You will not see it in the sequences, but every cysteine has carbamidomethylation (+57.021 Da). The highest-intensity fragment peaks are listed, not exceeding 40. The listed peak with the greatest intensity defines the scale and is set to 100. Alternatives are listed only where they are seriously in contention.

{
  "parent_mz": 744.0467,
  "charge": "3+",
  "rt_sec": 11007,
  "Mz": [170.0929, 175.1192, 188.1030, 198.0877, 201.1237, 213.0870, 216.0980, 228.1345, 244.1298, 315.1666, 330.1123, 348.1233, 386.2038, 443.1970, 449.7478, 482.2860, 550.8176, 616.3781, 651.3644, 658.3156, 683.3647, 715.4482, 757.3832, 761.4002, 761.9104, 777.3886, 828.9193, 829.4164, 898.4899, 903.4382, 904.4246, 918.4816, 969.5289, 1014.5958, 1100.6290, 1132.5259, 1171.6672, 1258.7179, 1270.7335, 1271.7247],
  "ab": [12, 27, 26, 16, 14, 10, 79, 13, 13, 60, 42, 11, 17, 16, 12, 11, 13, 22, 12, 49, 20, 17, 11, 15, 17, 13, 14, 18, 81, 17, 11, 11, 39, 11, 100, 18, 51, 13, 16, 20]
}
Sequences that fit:
1. EAM[Oxidation]LLAEASESIAPYGVIGHR (good, 90%)
PTMs: oxidation on M3 | Calculated monoisotopic mass: 2229.1100 Da | Precursor error: +3.7 ppm | Backbone bonds with an ion: 6 of 20
Peak identities: 175.12 (y_1+), 482.29 (y_4+), 898.49 (y_8+), 449.75 (y_8++), 969.53 (y_9+), 828.92 (y_16++), 348.12 (b_3+), 330.11 (b_3-H2O+), 443.20 (b_4-H2O+), 829.42 (y_16++ 13C)

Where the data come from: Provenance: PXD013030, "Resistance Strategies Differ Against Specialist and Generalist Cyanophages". Conditions of this sample: organism: Synechococcus; treatment: cyanophage infection. The digest was prepared with trypsin. Setup: Q Exactive, HCD.